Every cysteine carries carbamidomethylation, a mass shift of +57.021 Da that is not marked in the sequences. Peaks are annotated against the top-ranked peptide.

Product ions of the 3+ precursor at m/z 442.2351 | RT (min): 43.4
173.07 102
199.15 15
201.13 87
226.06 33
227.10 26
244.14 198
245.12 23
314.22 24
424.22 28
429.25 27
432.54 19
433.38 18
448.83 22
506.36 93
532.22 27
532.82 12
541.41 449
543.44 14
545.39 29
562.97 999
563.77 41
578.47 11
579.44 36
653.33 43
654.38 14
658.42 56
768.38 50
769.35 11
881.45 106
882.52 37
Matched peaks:
* 244.14 = y2
* 653.33 = y5
* 448.83 = y7 2+
* 562.97 = y9 2+
* 201.13 = b2
* 314.22 = b3
* 429.25 = b4
* 541.41 = b9 2+
* 226.06 = y2-H2O
* 173.07 = a2
* 506.36 = y4 or y8 2+
Proposed sequence: SLLDSRFFDPK, probability 0.99
Molecular formula: C61H93N15O18 | Precursor error: +0.9 ppm | Intensity explained: 78% | Cleavages seen: 5 of 10 | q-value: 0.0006 | Residues whose order the peaks leave open: S1-L2, S5-R6, F7-D9, P10-K11

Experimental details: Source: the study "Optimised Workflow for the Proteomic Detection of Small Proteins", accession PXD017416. Source species: Bacillus subtilis subsp. subtilis str. 168. It compares small protein enrichment on small-pore solid phase material, alternative proteases to trypsin (Lys-C, Arg-C, chymotrypsin) and a proteogenomic search database, and applies the protocol to cells grown under 14 conditions. Sample details: strain: 168 trp+; material: cells (intracellular proteins); extract: Lys-C digest; method: LTQ Orbitrap Elite, CID. The digest was prepared with trypsin. These are CID spectra. Fragment tolerance: 0.5 m/z.